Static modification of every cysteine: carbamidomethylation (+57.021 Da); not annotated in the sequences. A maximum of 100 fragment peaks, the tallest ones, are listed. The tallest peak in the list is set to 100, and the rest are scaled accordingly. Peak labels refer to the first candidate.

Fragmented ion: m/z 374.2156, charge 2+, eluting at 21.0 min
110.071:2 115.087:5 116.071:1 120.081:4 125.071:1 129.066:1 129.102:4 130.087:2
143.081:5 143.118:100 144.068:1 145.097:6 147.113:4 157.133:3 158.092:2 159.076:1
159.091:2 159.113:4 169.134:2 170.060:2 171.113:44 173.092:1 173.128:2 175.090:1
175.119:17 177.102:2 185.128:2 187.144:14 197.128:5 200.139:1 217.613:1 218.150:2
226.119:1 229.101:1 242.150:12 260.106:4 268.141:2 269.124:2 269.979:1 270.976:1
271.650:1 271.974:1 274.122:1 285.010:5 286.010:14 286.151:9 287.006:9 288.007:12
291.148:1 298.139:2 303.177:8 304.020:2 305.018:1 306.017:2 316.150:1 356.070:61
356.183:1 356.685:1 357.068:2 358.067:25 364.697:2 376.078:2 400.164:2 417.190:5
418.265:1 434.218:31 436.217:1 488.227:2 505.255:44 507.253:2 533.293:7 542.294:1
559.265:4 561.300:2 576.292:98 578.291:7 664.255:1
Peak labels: y1 +K at 147.11; y2 +A at 218.15; y4 +SL at 418.27; y5 +D at 533.29; y1-H2O at 129.10; y1-NH3 at 130.09; y2-H2O at 200.14; b2-H2O at 197.13; a2 at 187.14
Top hit: TIDSLAK (0.75); else TLDSLAK (0.15)
These differ only by I and L, which have the same mass.
Measured neutral mass: 746.417 Da
Further peaks fit a co-eluting peptide: GLAAMQR/2 at m/z 373.70, with b2 at 171.11; y1 at 175.12; b3 at 242.15; y2 at 303.18; y3 at 434.22; y4 at 505.26; y5 at 576.29

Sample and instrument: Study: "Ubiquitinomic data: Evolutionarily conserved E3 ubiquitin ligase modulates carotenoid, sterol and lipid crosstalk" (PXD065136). Sampled organism(s): Phaffia rhodozyma. Experimental condition: strain: CBS 6938; material: cells; time: 12 h culture; extract: K-ε-GG ubiquitin remnant peptide enrichment. The peptides result from digestion with trypsin. The measurements used Q Exactive HF-X as the mass spectrometer and HCD for fragmentation.